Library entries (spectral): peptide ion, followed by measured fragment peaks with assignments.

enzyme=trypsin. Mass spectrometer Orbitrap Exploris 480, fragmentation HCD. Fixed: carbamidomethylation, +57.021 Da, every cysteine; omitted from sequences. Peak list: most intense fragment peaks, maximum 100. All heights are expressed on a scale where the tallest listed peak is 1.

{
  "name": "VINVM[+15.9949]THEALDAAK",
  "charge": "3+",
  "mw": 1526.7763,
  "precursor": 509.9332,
  "mz": [279.133, 185.164, 129.102, 604.302, 717.385, 136.075, 147.112, 120.080, 284.160, 175.118, 200.138, 110.071, 199.180, 213.159, 432.255, 130.086, 186.123, 203.121, 189.086, 228.133, 805.416, 830.476, 201.122, 790.451, 831.454, 143.117, 161.092, 244.164, 231.115, 171.076, 155.117, 215.138, 143.081, 197.128, 173.128, 249.159, 791.395, 744.424, 322.187, 183.113, 706.347, 658.314, 218.150, 289.187, 187.144, 508.289, 187.108, 116.071, 171.112, 547.280, 214.119, 626.321, 854.446, 302.171, 227.175, 157.133, 955.485, 207.113, 632.346, 588.326, 169.097, 141.102, 315.201, 648.310, 122.081, 789.436, 679.317, 585.358, 703.360, 229.117, 159.076, 169.133, 788.398, 217.136, 1038.510, 501.255, 158.092, 427.729, 246.181, 115.086, 213.087, 576.245, 243.133, 761.395, 855.437, 223.107, 719.378, 676.363, 141.066, 574.291, 569.289, 793.391, 276.156, 185.129, 773.393, 552.261, 956.465, 173.091, 159.091, 127.086],
  "ab": [1.00, 0.80, 0.77, 0.71, 0.67, 0.54, 0.43, 0.41, 0.35, 0.33, 0.31, 0.31, 0.27, 0.26, 0.23, 0.22, 0.21, 0.20, 0.19, 0.18, 0.18, 0.17, 0.15, 0.14, 0.14, 0.14, 0.14, 0.13, 0.12, 0.12, 0.12, 0.12, 0.11, 0.11, 0.11, 0.11, 0.11, 0.11, 0.10, 0.10, 0.10, 0.10, 0.10, 0.10, 0.10, 0.09, 0.09, 0.09, 0.08, 0.08, 0.08, 0.08, 0.08, 0.08, 0.08, 0.07, 0.07, 0.07, 0.07, 0.07, 0.07, 0.07, 0.07, 0.07, 0.07, 0.06, 0.06, 0.06, 0.06, 0.06, 0.06, 0.06, 0.06, 0.06, 0.06, 0.06, 0.06, 0.06, 0.05, 0.05, 0.05, 0.05, 0.05, 0.05, 0.05, 0.05, 0.05, 0.05, 0.05, 0.05, 0.05, 0.05, 0.05, 0.05, 0.05, 0.05, 0.05, 0.05, 0.05, 0.05],
  "annotation": ["", "a2", "y1-H2O", "", "y7", "", "y1", "", "", "", "y2-H2O", "immonium H", "", "b2", "", "y1-NH3", "", "", "", "", "", "", "y2-NH3", "", "", "", "", "", "", "", "", "", "", "", "", "", "", "", "", "", "y13-NH3^2+", "y12^2+", "y2", "y3", "", "", "", "", "", "", "", "y12-CH4SO^2+", "y8", "", "", "", "y9", "", "", "y6", "", "", "", "", "", "", "", "", "", "", "", "", "", "", "", "", "", "y8^2+", "", "", "", "", "", "", "", "", "", "", "", "", "", "b7-H2O", "", "", "", "", "", "", "", ""]
}
Confidence in the match: confident